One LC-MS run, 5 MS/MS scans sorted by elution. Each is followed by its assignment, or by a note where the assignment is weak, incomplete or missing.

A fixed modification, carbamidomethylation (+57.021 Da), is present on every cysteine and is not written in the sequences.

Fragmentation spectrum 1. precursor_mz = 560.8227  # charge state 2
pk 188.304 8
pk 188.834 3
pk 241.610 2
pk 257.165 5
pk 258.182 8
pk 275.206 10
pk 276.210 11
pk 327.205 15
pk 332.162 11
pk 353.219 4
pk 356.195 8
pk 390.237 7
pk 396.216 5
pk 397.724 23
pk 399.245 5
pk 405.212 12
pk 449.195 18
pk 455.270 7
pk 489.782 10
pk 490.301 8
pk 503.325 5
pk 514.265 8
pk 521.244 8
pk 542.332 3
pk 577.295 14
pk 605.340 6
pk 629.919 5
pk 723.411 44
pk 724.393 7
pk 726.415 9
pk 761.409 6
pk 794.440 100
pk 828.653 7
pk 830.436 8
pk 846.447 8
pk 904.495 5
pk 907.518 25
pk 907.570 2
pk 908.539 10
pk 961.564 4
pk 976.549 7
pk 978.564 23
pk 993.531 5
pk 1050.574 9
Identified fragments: y2-NH3 258.182, y2 275.206, b4 327.205, y3 390.237, y7²⁺ 397.724, internal-LAYG 405.212, y9²⁺ 489.782, y4 503.325, y5-H2O 542.332, y6 723.411, y7 794.440, b9 846.447, y8 907.518, y9 978.564
First choice: AAALAYGLDKK (0.99)
Chemical formula: C51H85N13O15
Protein: Chaperone protein DnaK (dnaK, A5FGL1)
Residues the ladder does not order: Y6-G7

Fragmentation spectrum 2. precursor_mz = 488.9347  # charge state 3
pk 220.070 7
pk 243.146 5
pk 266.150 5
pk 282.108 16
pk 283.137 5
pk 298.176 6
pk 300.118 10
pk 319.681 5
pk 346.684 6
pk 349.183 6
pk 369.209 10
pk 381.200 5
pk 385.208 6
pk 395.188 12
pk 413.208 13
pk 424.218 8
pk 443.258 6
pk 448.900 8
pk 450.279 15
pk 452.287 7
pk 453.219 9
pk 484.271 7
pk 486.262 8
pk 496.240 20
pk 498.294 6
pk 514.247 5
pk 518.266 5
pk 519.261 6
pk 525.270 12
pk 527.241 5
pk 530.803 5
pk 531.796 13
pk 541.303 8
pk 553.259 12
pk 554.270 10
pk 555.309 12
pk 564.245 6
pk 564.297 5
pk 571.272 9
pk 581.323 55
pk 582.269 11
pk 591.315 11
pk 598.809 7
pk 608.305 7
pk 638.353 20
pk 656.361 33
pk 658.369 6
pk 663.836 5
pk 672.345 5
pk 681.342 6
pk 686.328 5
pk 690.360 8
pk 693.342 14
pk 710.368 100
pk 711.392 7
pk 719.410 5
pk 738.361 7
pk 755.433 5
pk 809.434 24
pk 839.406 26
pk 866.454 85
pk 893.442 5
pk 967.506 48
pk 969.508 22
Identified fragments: b3-H2O 266.150, y5-H2O²⁺ 346.684, b4 385.208, y3 450.279, b5 498.294, y9-H2O²⁺ 531.796, y4-NH3 564.297, y4 581.323, y10²⁺ 591.315, b7-H2O 638.353, b7 656.361, y5-NH3 693.342, y5 710.368, b8 755.433, y6 809.434, y7 866.454, y8 967.506
First choice: LT(-18.01)STITGVEMFRK (0.45) or LTS(-18.01)TITGVEMFRK (0.35) or another sequence or form (0.20)
The fragments leave the site open.
Protein: Elongation factor Tu (tuf, A5FIJ9)

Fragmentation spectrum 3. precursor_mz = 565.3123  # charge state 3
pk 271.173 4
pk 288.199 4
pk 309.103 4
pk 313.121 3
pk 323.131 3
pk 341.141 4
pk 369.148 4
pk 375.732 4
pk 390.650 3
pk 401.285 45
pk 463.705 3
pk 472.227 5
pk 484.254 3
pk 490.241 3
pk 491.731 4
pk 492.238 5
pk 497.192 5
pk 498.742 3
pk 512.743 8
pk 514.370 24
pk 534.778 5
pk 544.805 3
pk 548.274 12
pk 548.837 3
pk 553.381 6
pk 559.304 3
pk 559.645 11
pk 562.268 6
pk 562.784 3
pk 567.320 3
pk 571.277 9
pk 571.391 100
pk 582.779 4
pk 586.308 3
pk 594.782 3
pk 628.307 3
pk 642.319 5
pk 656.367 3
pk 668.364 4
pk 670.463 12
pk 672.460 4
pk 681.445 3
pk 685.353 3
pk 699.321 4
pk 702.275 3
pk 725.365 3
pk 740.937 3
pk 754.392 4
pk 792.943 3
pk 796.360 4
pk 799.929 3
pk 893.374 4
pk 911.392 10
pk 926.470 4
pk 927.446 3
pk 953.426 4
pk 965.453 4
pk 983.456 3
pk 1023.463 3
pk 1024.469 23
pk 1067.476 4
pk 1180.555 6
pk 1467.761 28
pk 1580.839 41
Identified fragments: y2-NH3 271.173, y2 288.199, y7-NH3²⁺ 375.732, y3 401.285, b10²⁺ 512.743, y4 514.370, prec-H2O³⁺ 559.304, prec-NH3³⁺ 559.645, b11²⁺ 562.268, y5 571.391, y13-NH3²⁺ 668.364, y6 670.463, y14-H2O²⁺ 725.365, b9 927.446, b10 1024.469, b12 1180.555, y14 1467.761, y15 1580.839
First choice: ILDRGEAGDN(-17.03)VGLLLR (0.85) or another sequence or form (0.15)
Chemical formula: C73H124N22O24
Protein: Elongation factor Tu (tuf, A5FIJ9)
Residues the ladder does not order: D3-D9, L15-R16

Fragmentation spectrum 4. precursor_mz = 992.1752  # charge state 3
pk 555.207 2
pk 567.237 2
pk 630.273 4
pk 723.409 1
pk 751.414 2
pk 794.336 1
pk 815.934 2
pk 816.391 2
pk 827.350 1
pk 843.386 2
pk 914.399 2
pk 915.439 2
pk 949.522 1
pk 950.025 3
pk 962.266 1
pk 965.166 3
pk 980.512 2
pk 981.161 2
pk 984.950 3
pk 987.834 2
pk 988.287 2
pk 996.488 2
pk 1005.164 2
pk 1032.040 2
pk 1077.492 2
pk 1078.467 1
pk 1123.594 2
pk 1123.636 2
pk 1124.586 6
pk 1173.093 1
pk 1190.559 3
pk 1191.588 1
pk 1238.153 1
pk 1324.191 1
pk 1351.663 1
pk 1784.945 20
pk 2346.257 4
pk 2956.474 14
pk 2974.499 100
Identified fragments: b6 630.273, y13²⁺ 751.414, y14²⁺ 815.934, b8 843.386, y17²⁺ 949.522, b10 1077.492, y20²⁺ 1123.594, b11 1190.559, y16 1784.945, prec 2974.499
First choice: LTN(+0.98)GNEVNAYIPGEGHNLQEHSIVLVR (0.75) or LTNGN(+0.98)EVNAYIPGEGHNLQEHSIVLVR (0.10) or another sequence or form (0.15)
The fragments leave the site open.
Protein: Small ribosomal subunit protein uS12 (rpsL, A5FMY5)

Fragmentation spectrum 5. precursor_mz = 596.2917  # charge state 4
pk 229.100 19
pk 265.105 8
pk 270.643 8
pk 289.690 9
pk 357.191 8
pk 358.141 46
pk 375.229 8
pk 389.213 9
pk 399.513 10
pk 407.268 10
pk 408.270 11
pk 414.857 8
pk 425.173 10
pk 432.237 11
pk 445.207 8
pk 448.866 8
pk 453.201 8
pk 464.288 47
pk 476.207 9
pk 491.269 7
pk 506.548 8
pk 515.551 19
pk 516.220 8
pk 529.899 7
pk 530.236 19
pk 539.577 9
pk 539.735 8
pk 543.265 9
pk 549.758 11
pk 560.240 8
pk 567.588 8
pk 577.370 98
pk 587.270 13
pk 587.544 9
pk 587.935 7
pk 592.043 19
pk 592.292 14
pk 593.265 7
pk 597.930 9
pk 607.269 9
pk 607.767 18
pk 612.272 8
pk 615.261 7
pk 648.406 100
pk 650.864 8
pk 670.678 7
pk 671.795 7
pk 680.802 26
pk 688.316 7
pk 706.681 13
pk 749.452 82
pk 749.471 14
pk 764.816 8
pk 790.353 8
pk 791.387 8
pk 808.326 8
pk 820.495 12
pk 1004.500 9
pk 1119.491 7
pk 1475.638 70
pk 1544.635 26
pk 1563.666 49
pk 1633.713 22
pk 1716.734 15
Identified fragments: b2 229.100, b3 358.141, y7²⁺ 375.229, y3 407.268, y4 464.288, b9²⁺ 549.758, y5 577.370, prec-NH3⁴⁺ 592.043, prec-NH3⁴⁺ M+1 592.292, b10²⁺ 607.269, y6 648.406, b11-H2O²⁺ 671.795, b11²⁺ 680.802, y7 749.452, b7-NH3 790.353, y8 820.495, y18-NH3²⁺ 1004.500, b12 1475.638, b13-H2O 1544.635, b14 1633.713, b15-H2O 1716.734
First choice: PMEPSKHQYDFDSATAIGFLK (0.99)
Chemical formula: C108H160N26O33S
Protein: Xylose isomerase (xylA, A0A1J7CRB4)
Residues the ladder does not order: P1-M2, P4-Y9, F19-K21

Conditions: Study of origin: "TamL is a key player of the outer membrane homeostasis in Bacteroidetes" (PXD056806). Derived from Flavobacterium johnsoniae. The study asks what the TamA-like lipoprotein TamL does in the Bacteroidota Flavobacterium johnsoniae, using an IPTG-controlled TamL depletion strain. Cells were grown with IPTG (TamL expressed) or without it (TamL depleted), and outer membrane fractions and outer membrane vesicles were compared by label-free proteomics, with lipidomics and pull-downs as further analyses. Experimental condition: medium: CYE medium. The digestion used trypsin. What were the spectra measured on? timsTOF Pro.